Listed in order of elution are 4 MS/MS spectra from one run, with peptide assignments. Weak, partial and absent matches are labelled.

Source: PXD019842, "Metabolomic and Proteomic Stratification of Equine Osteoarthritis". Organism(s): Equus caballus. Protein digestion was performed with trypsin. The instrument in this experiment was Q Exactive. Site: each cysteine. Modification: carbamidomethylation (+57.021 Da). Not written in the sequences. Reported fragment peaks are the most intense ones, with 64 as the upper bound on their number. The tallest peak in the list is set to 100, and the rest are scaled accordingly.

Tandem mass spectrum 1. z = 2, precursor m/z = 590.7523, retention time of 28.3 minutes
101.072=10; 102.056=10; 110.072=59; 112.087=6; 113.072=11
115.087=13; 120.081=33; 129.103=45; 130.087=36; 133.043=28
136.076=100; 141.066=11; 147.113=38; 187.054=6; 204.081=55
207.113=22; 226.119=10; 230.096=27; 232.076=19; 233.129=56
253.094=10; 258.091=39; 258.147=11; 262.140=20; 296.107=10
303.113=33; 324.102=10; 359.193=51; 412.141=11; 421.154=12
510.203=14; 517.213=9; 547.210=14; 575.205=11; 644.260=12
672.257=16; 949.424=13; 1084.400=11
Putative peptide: unassigned

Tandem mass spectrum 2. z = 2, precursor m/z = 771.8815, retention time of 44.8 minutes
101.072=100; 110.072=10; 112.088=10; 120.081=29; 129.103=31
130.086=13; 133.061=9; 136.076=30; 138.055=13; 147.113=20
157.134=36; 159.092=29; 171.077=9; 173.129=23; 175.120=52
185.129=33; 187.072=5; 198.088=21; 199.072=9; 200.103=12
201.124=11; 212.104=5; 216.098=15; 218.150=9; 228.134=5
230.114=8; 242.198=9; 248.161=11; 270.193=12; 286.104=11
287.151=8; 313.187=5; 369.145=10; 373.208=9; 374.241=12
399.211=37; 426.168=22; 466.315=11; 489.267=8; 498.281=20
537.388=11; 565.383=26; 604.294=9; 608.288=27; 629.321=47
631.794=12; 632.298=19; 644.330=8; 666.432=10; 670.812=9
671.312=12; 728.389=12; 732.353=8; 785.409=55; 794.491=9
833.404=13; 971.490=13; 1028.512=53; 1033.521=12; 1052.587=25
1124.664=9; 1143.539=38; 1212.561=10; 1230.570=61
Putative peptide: unidentified
Several fragments fit a peptide of similar m/z: RIPVVTQGSNVQSLTQDDGVAK [z=3] - y1 147.113, y2 218.150, b2 270.193, y4 374.241, b4 466.315, y5 489.267, b5 565.383, y6 604.294, b6 666.432, y7 732.353, b7 794.491, y8 833.404, y10 1033.521, b10 1052.587

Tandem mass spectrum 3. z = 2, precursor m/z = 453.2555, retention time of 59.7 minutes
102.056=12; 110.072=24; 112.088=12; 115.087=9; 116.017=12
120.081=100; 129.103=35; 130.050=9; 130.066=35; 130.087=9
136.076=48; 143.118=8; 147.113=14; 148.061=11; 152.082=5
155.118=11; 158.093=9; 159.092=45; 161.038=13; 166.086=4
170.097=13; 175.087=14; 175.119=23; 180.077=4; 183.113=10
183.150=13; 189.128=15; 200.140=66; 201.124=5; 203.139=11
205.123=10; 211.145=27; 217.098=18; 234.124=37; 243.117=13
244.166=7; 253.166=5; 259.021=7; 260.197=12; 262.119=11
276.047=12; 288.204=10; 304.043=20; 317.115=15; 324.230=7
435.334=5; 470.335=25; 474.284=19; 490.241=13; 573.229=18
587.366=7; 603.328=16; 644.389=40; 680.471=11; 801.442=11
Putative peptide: NFGIWLR - 0.85
Chemical formula: C44H64N12O9; Explained intensity: 32%; Cleavages seen: 5 of 6; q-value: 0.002
Peak identities:
mz,ion
112.088,immonium R-NH3
120.081,immonium F
158.093,y1-NH3
159.092,immonium W
175.119,y1
234.124,a2
262.119,b2
288.204,y2
474.284,y3
587.366,y4
644.389,y5

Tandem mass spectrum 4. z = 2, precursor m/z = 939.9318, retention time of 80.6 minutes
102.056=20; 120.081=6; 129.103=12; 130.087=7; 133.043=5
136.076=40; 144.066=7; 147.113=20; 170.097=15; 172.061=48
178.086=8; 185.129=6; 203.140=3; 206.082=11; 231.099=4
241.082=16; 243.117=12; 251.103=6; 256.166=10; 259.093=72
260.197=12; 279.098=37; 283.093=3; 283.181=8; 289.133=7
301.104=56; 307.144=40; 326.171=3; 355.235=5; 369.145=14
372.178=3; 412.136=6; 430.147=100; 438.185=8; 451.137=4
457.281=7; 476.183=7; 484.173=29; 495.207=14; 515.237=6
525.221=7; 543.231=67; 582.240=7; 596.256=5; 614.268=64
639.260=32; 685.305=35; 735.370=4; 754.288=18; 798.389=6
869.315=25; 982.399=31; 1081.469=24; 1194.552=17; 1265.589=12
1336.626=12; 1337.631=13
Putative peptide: none found